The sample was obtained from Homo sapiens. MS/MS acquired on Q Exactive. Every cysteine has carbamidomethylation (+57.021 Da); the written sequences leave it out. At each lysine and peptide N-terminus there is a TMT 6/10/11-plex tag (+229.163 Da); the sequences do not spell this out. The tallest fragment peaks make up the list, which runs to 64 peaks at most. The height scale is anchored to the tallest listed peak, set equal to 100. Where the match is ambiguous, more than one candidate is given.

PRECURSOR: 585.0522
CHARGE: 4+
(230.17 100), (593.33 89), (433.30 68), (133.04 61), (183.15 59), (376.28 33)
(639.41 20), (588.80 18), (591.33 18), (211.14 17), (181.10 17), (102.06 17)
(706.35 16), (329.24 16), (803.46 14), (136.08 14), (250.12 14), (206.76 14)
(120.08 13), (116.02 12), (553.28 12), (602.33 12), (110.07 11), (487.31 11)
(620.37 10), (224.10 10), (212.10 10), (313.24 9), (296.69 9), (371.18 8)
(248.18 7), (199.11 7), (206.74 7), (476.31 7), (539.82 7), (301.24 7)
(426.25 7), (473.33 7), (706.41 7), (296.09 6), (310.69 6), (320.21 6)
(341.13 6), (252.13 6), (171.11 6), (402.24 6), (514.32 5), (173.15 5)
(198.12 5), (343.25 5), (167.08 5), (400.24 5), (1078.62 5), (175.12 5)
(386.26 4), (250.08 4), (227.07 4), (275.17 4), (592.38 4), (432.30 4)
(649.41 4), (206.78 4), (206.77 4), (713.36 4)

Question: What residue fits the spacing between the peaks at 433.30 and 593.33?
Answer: The residue mass of cysteine (C) with carbamidomethylation is 160.03, which matches the gap of 160.03.

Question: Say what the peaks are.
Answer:
376.28	y1
433.30	y2
593.33	y3
706.41	y4
803.46	y5
402.24	y5++
553.28	b8++
588.80	b9++
639.41	b4-H3PO4
320.21	b4-H3PO4++
426.25	b6-H3PO4++
1078.62	b9-H3PO4
539.82	b9-H3PO4++
371.18	internal-CPL
133.04	imm. C(cam)
230.17	tag ion

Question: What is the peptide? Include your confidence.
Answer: ARLS(+79.97)PDGVAPTCPLCGK
Probability correct: 0.99

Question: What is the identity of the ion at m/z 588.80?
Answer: The ion b9++ accounts for m/z 588.80: the first 9 residues (ARLSPDGVA), charge 2+.

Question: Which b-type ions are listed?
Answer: b8 and b9.

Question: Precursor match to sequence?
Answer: Theoretical m/z = 585.0520, thus error = +0.4 ppm.

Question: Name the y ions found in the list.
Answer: y1, y2, y3, y4 and y5.